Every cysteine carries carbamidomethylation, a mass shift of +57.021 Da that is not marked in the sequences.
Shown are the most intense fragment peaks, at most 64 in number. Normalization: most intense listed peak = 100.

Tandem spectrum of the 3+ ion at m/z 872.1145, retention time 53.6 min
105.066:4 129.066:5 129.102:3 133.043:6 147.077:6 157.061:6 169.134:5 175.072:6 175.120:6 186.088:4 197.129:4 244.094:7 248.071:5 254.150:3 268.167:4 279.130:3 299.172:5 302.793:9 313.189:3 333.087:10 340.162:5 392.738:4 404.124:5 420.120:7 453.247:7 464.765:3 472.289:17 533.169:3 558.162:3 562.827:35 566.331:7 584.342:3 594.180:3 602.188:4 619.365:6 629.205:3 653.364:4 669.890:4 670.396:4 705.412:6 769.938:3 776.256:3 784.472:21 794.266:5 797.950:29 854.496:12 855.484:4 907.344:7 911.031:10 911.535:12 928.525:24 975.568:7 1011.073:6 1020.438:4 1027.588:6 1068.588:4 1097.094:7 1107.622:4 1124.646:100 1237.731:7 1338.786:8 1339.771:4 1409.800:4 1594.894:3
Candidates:
#1 SSSCGDAELLGQATLPVGSPSKPLSR (confidence 0.99)
Modified residues: only the fixed ones | Molecular formula: C109H184N32O40S | Intensity explained: 85% | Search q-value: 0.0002 | Species: Rattus norvegicus | Measured neutral mass: 2613.322 Da | Residues the ladder does not order: S3-C4, G11-Q12, G18-S19, P20-K22, P23-S25
Identified fragments:
1124.646,y11
562.827,y11++
797.950,y16++
928.525,y9
784.472,y7
472.289,y4
911.535,y18++ iso1
854.496,y17++
911.031,y18++
333.087,CGD internal
1338.786,y13
244.094,b3-H2O
420.120,SCGD internal
1237.731,y12
975.568,y19++
1097.094,y22++
907.344,b9
175.072,b2
133.043,imm C(cam)
619.365,y12++
1011.073,y20++
175.120,y1
705.412,y14++
157.061,b2-H2O
1027.588,y10
147.077,a2
404.124,b4-H2O
299.172,LGQ internal
794.266,b8
248.071,SC internal
169.134,PV-CO internal
1068.588,y21++
197.129,PV internal
1409.800,y14
186.088,GQ internal
670.396,y6-NH3
392.738,y7++
669.890,y13++
1020.438,b10
1107.622,y11-NH3
254.150,PVG internal
464.765,y9++
594.180,b6
776.256,b8-H2O
313.189,PSK internal
1594.894,y16

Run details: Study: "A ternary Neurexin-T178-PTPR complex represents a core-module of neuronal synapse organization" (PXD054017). Species listed for the study: Mus musculus and Rattus norvegicus. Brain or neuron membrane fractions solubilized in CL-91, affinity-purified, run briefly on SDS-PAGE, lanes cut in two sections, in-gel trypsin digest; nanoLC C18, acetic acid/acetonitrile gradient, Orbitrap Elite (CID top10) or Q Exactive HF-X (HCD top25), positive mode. Digestion protease: trypsin. Spectra were acquired by HCD fragmentation.